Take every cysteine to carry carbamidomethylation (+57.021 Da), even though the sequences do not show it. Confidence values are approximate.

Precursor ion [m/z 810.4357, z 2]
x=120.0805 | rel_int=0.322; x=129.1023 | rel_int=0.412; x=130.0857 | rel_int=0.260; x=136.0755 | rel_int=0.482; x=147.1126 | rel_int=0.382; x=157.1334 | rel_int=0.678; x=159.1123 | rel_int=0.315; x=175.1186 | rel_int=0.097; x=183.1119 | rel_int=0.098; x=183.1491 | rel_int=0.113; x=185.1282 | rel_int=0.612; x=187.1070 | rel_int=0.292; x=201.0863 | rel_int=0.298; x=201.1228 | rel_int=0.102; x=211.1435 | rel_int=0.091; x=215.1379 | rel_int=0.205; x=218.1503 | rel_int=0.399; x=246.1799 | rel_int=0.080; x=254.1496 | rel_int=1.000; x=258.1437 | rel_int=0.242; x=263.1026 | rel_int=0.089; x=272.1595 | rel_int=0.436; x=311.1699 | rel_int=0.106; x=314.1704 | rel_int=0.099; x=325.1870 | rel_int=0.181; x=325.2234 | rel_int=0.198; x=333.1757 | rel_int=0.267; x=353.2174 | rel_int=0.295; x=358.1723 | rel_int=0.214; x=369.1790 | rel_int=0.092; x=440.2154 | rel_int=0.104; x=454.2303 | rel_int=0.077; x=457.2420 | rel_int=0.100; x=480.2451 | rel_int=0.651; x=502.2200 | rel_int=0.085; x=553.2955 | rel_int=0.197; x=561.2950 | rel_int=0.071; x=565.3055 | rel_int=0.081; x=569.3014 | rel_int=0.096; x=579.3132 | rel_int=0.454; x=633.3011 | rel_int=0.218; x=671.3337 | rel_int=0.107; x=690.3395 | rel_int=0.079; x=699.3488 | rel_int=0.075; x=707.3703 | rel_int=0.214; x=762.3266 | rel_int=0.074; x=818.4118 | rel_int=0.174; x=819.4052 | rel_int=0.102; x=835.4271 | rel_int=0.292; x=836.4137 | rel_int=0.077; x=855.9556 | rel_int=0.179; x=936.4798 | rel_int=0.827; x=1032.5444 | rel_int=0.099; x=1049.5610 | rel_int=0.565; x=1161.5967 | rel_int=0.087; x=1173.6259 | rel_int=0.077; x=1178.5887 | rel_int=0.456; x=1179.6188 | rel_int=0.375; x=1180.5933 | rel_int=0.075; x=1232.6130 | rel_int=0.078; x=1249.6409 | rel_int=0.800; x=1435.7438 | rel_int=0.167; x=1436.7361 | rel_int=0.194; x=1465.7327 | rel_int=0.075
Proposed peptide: ALSVAELTQQVFDAK
Assignment confidence: 99%
Theoretical neutral mass: 1618.8566 Da
Matched intensity: 75%
Cleavages seen: 12 of 14
Protein match: Tubulin beta chain (MEDL_33024, A0A8S3SMX0)
Annotated peaks: 147.11 is y1; 218.15 is y2; 333.18 is y3; 480.25 is y4; 579.31 is y5; 707.37 is y6; 835.43 is y7; 936.48 is y8; 1049.56 is y9; 1249.64 is y11; 1435.74 is y13; 185.13 is b2; 272.16 is b3; 129.10 is y1-H2O; 130.09 is y1-NH3; 201.12 is y2-NH3; 561.30 is y5-H2O; 690.34 is y6-NH3; 818.41 is y7-NH3; 1032.54 is y9-NH3; 1232.61 is y11-NH3; 254.15 is b3-H2O; 353.22 is b4-H2O; 553.30 is b6-H2O; 157.13 is a2; 159.11 is internal SV-CO; 187.11 is internal SV; 201.09 is internal AE; 215.14 is internal LT; 258.14 is internal SVA; 263.10 is internal FD; 314.17 is internal AEL; 358.17 is internal TQQ; 457.24 is internal TQQV; 120.08 is imm(F); 1436.74 is y13 M+1

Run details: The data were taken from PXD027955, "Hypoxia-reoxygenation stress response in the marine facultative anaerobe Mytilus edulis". Derived from Mytilus edulis. The sample: material: digestive gland mitochondria; extract: phosphoprotein enrichment; treatment: hypoxia-reoxygenation (10 min anoxia, 15 min reoxygenation). The peptides come from proteins digested with trypsin. The experiment used Q Exactive as its mass spectrometer.